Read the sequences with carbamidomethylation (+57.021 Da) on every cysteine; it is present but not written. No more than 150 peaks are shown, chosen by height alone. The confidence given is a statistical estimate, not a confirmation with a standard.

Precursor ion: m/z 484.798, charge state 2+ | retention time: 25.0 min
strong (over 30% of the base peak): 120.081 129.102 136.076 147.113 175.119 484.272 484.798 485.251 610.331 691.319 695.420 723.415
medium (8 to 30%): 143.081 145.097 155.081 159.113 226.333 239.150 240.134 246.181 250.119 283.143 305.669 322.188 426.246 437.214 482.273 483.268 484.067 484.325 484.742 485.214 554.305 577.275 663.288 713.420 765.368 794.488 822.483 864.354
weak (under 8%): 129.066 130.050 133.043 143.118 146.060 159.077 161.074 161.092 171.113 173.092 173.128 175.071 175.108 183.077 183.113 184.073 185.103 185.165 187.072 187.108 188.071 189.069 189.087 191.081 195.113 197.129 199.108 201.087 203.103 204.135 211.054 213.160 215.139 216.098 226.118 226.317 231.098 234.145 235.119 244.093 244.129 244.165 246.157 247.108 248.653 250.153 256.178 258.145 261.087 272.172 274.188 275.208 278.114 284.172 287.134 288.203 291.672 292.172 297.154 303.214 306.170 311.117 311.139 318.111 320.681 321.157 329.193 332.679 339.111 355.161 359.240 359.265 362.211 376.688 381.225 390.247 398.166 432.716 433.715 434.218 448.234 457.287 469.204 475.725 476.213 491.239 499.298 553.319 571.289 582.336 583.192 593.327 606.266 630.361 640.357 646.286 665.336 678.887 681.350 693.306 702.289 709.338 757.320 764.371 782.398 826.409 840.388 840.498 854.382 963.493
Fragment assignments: y1-18 at 129.102, precursor^2 at 484.798, y1 at 147.113, b6 at 723.415, b5 at 610.331, a6 at 695.420, a7 at 794.488, b7 at 822.483, b5^2 at 305.669, b2-17 at 239.150, y2 at 246.181, b4 at 482.273, y6 at 713.420, b2 at 256.178, y4^2 at 244.165, b5-17^2 at 297.154, internal-PEQ at 355.161, b5^2 13C at 306.170, a5 at 582.336, b6^2 at 362.211, y3 at 359.265
Possible peptides:
  VRPEQLVK: 95%
Modified residues: none | Formula: C43H77N13O12 | Calculated monoisotopic mass: 967.5815 Da | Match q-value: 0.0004 | From protein: Inter alpha-trypsin inhibitor, heavy chain 4 (Itih4, F7EYF5) | Protein positions: 163-170 | Observed mass: 967.581 Da | Residues whose order the peaks leave open: V1-R2, P3-E4
Probably mixed in: NYNECIR, charge 2, m/z 484.72; its peaks: y1 at 175.119, b2 at 278.114, y2 at 288.203, y3 at 448.234, y4 at 577.275, y5 at 691.319, y6 at 854.382

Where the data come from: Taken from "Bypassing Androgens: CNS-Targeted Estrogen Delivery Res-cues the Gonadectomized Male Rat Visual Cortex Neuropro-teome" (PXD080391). Organism: Rattus norvegicus. Sample conditions: strain: Brown Norway; material: visual cortex; treatment: orchiectomy. Proteolytic enzyme: trypsin. The mass spectrometer was Orbitrap Exploris 480.